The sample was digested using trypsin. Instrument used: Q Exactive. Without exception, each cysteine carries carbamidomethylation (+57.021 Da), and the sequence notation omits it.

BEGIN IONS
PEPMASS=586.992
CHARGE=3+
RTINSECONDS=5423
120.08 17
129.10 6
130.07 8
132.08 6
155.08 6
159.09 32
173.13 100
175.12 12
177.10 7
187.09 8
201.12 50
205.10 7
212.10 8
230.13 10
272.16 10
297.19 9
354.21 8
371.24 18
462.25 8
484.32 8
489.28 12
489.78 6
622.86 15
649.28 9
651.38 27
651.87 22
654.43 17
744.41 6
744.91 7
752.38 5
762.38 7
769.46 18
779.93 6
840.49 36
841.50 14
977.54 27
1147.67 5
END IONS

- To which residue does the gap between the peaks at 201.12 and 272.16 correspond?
  Observed difference: 71.04. Matching residue: alanine (A). Residue mass: 71.04.

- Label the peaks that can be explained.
  internal GP at 155.08, imm. W at 159.09, a(2)+ at 173.13, y(1)+ at 175.12, b(2)+ at 201.12, internal GPG at 212.10, b(3)+ at 272.16, y(3)-NH3+ at 354.21, y(3)+ at 371.24, y(4)+ at 484.32, y(9)++ at 489.28, y(12)++ at 622.86, y(13)++ at 651.38, y(6)+ at 654.43, y(14)++ at 744.41, y(14)++ isotope at 744.91, y(7)+ at 769.46, y(15)++ at 779.93, y(8)+ at 840.49, y(9)+ at 977.54, y(11)+ at 1147.67

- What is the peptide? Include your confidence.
  SLAWGPGLHADAVLPVR
Reliability: 0.99
Other contenders: none found

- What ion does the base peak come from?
  m/z 173.13 = a(2)+; the first 2 residues (SL), charge 1+, minus CO.

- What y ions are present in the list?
  y1, y3, y4, y6, y7, y8, y9, y11, y12, y13, y14 and y15.

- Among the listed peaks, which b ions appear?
  b2 and b3.